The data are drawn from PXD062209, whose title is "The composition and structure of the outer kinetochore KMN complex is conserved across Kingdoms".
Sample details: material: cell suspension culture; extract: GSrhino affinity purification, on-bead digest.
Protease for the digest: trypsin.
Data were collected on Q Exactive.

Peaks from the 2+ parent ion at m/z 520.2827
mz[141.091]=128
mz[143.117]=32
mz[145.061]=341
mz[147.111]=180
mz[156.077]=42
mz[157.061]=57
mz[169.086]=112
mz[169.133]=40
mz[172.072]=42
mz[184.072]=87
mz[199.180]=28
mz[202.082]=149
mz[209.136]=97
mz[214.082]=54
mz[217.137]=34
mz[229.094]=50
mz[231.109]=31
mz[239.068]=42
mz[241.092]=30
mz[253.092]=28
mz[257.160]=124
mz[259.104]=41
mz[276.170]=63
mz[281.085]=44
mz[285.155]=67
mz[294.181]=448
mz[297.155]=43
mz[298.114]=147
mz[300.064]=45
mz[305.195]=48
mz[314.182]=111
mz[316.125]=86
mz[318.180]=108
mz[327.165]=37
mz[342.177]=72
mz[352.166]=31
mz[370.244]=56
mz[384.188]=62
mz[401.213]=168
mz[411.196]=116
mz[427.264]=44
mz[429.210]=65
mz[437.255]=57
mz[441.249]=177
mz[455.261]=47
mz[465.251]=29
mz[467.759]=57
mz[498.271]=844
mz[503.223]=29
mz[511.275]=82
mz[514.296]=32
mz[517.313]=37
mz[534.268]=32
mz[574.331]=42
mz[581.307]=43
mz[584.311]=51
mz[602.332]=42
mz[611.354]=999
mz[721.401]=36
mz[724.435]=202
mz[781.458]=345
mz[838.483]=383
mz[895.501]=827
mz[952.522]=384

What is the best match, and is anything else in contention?
1) SGGGGLLGFFK	0.99

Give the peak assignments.
b2 at 145.061, y1 at 147.111, int(GGG) at 172.072, b3-H2O at 184.072, b3 at 202.082, int(GGGG) at 229.094, a4 at 231.109, b4-H2O at 241.092, b4 at 259.104, y2-H2O at 276.170, int(GGGL) at 285.155, y2 at 294.181, b5-H2O at 298.114, b5 at 316.125, int(LGF) at 318.180, int(GFF) at 352.166, a6 at 401.213, b6-H2O at 411.196, b6 at 429.210, y3 at 441.249, int(LGFF) at 465.251, y4 at 498.271, parent-H2O(2+) at 511.275, b8-H2O at 581.307, y5 at 611.354, y6 at 724.435, y7 at 781.458, y8 at 838.483, y9 at 895.501, y10 at 952.522

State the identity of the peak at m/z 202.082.
The ion at m/z 202.082 is b3, corresponding to the first 3 residues (SGG), charge 1+.